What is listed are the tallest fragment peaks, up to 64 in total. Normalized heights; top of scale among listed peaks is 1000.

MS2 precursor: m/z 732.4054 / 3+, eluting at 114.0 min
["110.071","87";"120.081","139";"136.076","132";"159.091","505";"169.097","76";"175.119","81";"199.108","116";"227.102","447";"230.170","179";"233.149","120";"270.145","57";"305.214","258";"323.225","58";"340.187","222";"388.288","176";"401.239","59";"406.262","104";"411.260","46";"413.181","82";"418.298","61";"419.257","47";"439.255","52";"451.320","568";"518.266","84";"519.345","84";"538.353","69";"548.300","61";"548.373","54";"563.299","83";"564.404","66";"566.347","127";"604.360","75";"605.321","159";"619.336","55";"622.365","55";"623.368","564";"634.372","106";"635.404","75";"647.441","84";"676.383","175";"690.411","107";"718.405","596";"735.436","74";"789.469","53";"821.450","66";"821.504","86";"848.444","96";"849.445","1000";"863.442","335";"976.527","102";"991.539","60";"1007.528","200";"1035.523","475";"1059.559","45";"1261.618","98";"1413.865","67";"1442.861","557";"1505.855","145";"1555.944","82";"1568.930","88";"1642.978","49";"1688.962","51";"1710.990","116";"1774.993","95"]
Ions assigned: 451.320 (y1), 566.347 (y2), 623.368 (y3), 821.504 (y5), 411.260 (y5 2+), 419.257 (b1), 548.300 (b2), 605.321 (b3), 718.405 (b4), 849.445 (b5), 1035.523 (b6), 1261.618 (b8), 690.411 (a4), 821.450 (a5), 1007.528 (a6), 199.108 (internal-PE-CO), 227.102 (internal-PE), 340.187 (internal-PEL), 413.181 (internal-WPE), 439.255 (internal-PELV), 159.091 (imm(W)), 305.214 (cleaved tag)
Likeliest peptide: (+304.21)-NEGLMWPELVVGDK(+304.21)
Confidence in the match: confident, 99%
Chemical formula: C87[13C]14H161N19[15N]4O28S; Monoisotopic mass: 2194.1953 Da; Taxon: Mus musculus; Order taken from the database: P7-E8

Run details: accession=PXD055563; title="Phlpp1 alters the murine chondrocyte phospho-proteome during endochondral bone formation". The origin of the sample is Mus musculus. Conditions of this sample: material: chondrocytes; extract: total protein (unenriched); fraction: 06. Peptides were generated by digestion with trypsin. Instrument: Orbitrap Fusion Lumos.